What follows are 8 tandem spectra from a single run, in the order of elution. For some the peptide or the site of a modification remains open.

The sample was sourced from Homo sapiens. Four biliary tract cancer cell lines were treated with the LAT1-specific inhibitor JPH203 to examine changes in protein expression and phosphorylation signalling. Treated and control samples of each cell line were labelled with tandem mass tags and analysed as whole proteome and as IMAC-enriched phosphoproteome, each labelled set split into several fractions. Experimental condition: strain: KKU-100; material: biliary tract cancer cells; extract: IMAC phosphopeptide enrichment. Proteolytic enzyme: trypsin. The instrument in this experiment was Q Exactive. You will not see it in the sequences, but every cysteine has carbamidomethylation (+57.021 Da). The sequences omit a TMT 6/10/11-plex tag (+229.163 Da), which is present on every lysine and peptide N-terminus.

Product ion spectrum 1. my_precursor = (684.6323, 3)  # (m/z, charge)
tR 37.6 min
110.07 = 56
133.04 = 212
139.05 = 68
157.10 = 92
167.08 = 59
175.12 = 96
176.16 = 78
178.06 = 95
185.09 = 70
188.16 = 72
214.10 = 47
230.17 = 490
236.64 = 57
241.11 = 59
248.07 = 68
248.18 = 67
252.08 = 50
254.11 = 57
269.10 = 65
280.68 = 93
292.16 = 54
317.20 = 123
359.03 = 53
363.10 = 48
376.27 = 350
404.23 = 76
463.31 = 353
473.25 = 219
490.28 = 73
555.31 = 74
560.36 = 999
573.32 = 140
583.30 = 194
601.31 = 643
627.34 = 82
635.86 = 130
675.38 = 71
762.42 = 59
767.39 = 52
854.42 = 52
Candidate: SSS(+79.97)QPSSCCSDPSK - 0.85; alternatively SSSQPS(+79.97)SCCSDPSK - 0.05; alternatively SSSQPSS(+79.97)CCSDPSK - 0.05
The peaks do not settle the modification site.
Annotation (top candidate): 133.04 = Imm-C(cam) | 157.10 = int(PS-CO) | 167.08 = int(PS-H2O) | 185.09 = int(PS) | 230.17 = cleaved tag | 248.07 = int(SC) | 280.68 = y3^2 | 317.20 = b1 | 363.10 = int(CSD) | 376.27 = y1 | 404.23 = b2 | 463.31 = y2 | 473.25 = b3-H3PO4 | 560.36 = y3 | 601.31 = b4-H3PO4 | 675.38 = y4 | 762.42 = y5

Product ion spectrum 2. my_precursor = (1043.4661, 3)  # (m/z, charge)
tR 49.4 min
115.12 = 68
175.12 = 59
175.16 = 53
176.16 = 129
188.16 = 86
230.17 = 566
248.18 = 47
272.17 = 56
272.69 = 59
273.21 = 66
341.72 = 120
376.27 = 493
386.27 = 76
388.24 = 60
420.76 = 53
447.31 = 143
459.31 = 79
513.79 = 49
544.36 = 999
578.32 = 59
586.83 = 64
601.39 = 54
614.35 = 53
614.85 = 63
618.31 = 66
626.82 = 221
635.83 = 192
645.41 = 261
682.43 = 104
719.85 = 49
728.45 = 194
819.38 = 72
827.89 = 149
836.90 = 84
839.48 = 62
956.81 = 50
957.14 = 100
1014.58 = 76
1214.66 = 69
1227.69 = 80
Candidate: RRASWAS(+79.97)EN(+0.98)GETDAEGT(+79.97)QM(+15.99)TPAK - 0.70; alternatively RRAS(+79.97)WASENGETDAEGT(+79.97)QM(+15.99)TPAK at M+1 - 0.10; alternatively RRAS(+79.97)WASENGET(+79.97)DAEGTQM(+15.99)TPAK at M+1 - 0.05
Annotation (top candidate): 230.17 = cleaved tag | 272.69 = y3^2 | 341.72 = b4-H2O^2 | 376.27 = y1 | 386.27 = b1 | 447.31 = y2 | 513.79 = b7-H3PO4^2 | 544.36 = y3 | 578.32 = b8-H3PO4^2 | 635.83 = b9-H3PO4^2 | 645.41 = y4 | 682.43 = b4-H2O | 728.45 = y5-CH4SO | 836.90 = b13-H3PO4^2

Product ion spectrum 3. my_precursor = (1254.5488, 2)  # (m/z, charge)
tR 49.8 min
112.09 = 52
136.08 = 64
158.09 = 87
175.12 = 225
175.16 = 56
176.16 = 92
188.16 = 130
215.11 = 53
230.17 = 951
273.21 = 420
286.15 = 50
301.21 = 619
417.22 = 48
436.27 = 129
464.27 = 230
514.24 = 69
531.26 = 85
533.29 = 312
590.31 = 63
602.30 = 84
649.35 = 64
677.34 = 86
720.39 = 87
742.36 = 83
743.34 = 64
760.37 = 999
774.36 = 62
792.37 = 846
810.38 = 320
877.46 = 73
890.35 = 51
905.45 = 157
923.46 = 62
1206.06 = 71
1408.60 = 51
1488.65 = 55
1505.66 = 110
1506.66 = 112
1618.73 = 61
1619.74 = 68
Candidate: AYSGSDLPS(+79.97)SSSGGAN(+0.98)GTAGGGGGAR - 0.65; alternatively AYS(+79.97)GSDLPSSSSGGANGTAGGGGGAR at M+1 - 0.15
Annotation (top candidate): 112.09 = Imm-R-NH3 | 136.08 = Imm-Y | 158.09 = y1-NH3 | 175.12 = y1 | 230.17 = cleaved tag | 273.21 = a1 | 286.15 = y3-NH3 | 301.21 = b1 | 417.22 = y5 | 436.27 = a2 | 464.27 = b2 | 514.24 = y7-NH3 | 531.26 = y7 | 533.29 = b3-H2O | 590.31 = b4-H2O | 602.30 = y8 | 677.34 = b5-H2O | 742.36 = y10-H2O | 743.34 = y10-NH3 | 760.37 = y10 | 792.37 = b6-H2O | 810.38 = b6 | 905.45 = b7-H2O | 923.46 = b7

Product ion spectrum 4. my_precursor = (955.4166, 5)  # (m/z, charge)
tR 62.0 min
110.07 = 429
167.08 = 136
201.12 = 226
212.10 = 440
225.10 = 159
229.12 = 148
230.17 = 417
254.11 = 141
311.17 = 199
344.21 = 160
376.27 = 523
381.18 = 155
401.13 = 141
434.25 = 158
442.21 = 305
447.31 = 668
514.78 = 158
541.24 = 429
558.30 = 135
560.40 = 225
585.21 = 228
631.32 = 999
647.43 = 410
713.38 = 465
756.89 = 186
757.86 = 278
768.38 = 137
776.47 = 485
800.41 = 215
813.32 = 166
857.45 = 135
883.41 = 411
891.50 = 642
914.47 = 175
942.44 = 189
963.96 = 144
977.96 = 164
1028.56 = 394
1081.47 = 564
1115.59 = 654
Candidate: NTADHDES(+79.97)PPRT(+79.97)PTGNAPSSES(+79.97)DIDISSPNVSHDESIAK - 0.20; alternatively NTADHDES(+79.97)PPRT(+79.97)PTGNAPS(+79.97)SESDIDISSPNVSHDESIAK - 0.15; alternatively NTADHDES(+79.97)PPRT(+79.97)PTGNAPSS(+79.97)ESDIDISSPNVSHDESIAK - 0.15; alternatively NTADHDES(+79.97)PPRT(+79.97)PT(+79.97)GNAPSSESDIDISSPNVSHDESIAK - 0.10
The peaks do not settle the modification site.
Annotation (top candidate): 110.07 = Imm-H | 201.12 = int(IS) | 212.10 = int(PN) | 225.10 = int(SH) | 229.12 = int(DI) | 230.17 = cleaved tag | 311.17 = int(PNV) | 344.21 = b1 | 376.27 = y1 | 442.21 = b6^2 | 447.31 = y2 | 514.78 = y7^2 | 541.24 = b8-H3PO4^2 | 558.30 = y8^2 | 560.40 = y3 | 631.32 = b4 | 647.43 = y4 | 713.38 = y11^2 | 756.89 = y12^2 | 768.38 = b5 | 776.47 = y5 | 800.41 = y13^2 | 883.41 = b6 | 891.50 = y6 | 914.47 = y15^2 | 1028.56 = y7 | 1081.47 = b8-H3PO4 | 1115.59 = y8

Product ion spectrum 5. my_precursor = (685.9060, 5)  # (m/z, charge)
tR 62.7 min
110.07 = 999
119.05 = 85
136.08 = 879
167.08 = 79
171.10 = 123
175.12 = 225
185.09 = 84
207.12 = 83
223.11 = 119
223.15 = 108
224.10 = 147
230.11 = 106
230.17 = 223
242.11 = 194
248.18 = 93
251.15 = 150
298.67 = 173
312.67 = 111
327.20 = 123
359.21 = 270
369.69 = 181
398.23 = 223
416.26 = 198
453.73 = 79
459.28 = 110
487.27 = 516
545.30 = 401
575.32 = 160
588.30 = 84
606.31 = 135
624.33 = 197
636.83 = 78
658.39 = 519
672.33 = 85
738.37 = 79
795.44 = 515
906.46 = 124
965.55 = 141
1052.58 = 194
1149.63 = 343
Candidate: EQHNVS(+79.97)PRDS(+79.97)AEGNDSYPSGIHLELQR at M+1 - 0.40; alternatively EQHNVS(+79.97)PRDSAEGNDS(+79.97)YPSGIHLELQR at M+1 - 0.30; alternatively EQHNVS(+79.97)PRDSAEGNDSY(+79.97)PSGIHLELQR at M+1 - 0.15; alternatively EQHNVS(+79.97)PRDSAEGN(+0.98)DS(+79.97)YPSGIHLELQR - 0.10
Annotation (top candidate): 110.07 = Imm-H | 136.08 = Imm-Y | 167.08 = int(PS-H2O) | 175.12 = y1 | 185.09 = int(PS) | 223.15 = int(IH-CO) | 224.10 = int(PSG-H2O) | 230.17 = cleaved tag | 242.11 = int(PSG) | 251.15 = int(IH) | 312.67 = b3^2 | 359.21 = b1 | 369.69 = b4^2 | 398.23 = y6^2 | 416.26 = y3 | 453.73 = b6-H3PO4^2 | 459.28 = a2 | 487.27 = b2 | 545.30 = y4 | 575.32 = y10^2 | 624.33 = b3 | 658.39 = y5 | 738.37 = b4 | 795.44 = y6 | 906.46 = b6-H3PO4 | 965.55 = y8 | 1052.58 = y9 | 1149.63 = y10

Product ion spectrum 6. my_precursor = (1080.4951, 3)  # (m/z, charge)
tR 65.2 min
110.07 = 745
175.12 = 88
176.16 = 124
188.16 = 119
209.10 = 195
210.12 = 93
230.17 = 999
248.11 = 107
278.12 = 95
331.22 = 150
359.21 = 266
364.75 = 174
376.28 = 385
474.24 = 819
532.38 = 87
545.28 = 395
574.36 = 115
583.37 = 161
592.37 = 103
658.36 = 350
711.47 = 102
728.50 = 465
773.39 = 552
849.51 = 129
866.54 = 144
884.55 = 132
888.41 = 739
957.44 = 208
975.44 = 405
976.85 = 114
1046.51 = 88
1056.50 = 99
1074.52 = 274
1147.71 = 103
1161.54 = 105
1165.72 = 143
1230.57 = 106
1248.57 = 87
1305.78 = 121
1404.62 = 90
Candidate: EDALDDSVSSSS(+79.97)VHAS(+79.97)PLASS(+79.97)PVRK - 0.60; alternatively EDALDDSVSSS(+79.97)SVHAS(+79.97)PLASS(+79.97)PVRK - 0.20; alternatively EDALDDSVSS(+79.97)SSVHAS(+79.97)PLASS(+79.97)PVRK - 0.10
The peaks do not settle the modification site.
Annotation (top candidate): 110.07 = Imm-H | 209.10 = int(HA) | 230.17 = cleaved tag | 331.22 = a1 | 359.21 = b1 | 364.75 = y4^2 | 376.28 = y1 | 474.24 = b2 | 532.38 = y2 | 545.28 = b3 | 583.37 = y9-H3PO4^2 | 658.36 = b4 | 711.47 = y4-NH3 | 728.50 = y4 | 773.39 = b5 | 884.55 = y6-H3PO4 | 888.41 = b6 | 957.44 = b7-H2O | 975.44 = b7 | 1046.51 = a8 | 1056.50 = b8-H2O | 1074.52 = b8 | 1161.54 = b9 | 1165.72 = y9-H3PO4 | 1230.57 = b10-H2O | 1248.57 = b10 | 1404.62 = b12-H3PO4

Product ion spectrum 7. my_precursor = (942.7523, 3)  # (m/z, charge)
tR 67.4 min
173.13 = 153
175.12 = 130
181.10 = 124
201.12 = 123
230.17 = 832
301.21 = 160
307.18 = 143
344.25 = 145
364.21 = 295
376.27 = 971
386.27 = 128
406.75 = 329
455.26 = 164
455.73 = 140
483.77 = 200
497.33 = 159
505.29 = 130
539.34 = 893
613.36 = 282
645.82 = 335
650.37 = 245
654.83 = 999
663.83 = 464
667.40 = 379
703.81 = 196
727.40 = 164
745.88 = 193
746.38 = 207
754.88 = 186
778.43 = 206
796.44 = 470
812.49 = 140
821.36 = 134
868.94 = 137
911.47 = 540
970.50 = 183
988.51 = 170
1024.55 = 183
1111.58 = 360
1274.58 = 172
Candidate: RTGS(+79.97)NIS(+79.97)GASS(+79.97)DISLDEQYK - 0.30; alternatively RTGS(+79.97)NISGAS(+79.97)S(+79.97)DISLDEQYK - 0.25; alternatively RTGS(+79.97)NIS(+79.97)GAS(+79.97)SDISLDEQYK - 0.20; alternatively RT(+79.97)GSNIS(+79.97)GASS(+79.97)DISLDEQYK - 0.10
The peaks do not settle the modification site.
Annotation (top candidate): 173.13 = int(IS-CO) | 201.12 = int(IS) | 230.17 = cleaved tag | 307.18 = b4-H3PO4^2 | 364.21 = b5-H3PO4^2 | 376.27 = y1 | 386.27 = b1 | 539.34 = y2 | 613.36 = b4-H3PO4 | 650.37 = y3-NH3 | 667.40 = y3 | 727.40 = b5-H3PO4 | 778.43 = y4-H2O | 796.44 = y4 | 911.47 = y5 | 1024.55 = y6 | 1111.58 = y7

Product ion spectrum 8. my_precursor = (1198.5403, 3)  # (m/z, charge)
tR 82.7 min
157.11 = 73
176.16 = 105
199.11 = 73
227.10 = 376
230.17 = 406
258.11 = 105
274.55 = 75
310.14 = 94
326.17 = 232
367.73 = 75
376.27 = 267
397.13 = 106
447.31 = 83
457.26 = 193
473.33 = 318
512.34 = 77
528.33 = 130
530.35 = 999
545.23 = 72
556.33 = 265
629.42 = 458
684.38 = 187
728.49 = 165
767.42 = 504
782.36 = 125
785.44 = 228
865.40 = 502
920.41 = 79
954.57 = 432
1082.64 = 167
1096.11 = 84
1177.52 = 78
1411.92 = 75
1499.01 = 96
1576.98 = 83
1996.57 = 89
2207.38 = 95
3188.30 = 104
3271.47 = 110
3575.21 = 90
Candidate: TGS(+79.97)VQTPPDLES(+79.97)S(+79.97)EEVDAAEGAPEVVGPK - 0.35; alternatively TGS(+79.97)VQT(+79.97)PPDLES(+79.97)SEEVDAAEGAPEVVGPK - 0.20; alternatively TGS(+79.97)VQT(+79.97)PPDLESS(+79.97)EEVDAAEGAPEVVGPK - 0.20; alternatively T(+79.97)GSVQTPPDLES(+79.97)S(+79.97)EEVDAAEGAPEVVGPK - 0.10
The peaks do not settle the modification site.
Annotation (top candidate): 199.11 = int(TP) | 227.10 = int(PE) | 230.17 = cleaved tag | 258.11 = int(DAA) | 310.14 = int(PPD) | 326.17 = int(PDL) | 376.27 = y1 | 457.26 = b3-H3PO4 | 473.33 = y2 | 512.34 = y3-H2O | 530.35 = y3 | 556.33 = b4-H3PO4 | 629.42 = y4 | 684.38 = b5-H3PO4 | 728.49 = y5 | 782.36 = b5 | 785.44 = b6-H3PO4 | 865.40 = b6-H2O | 954.57 = y7 | 1082.64 = y9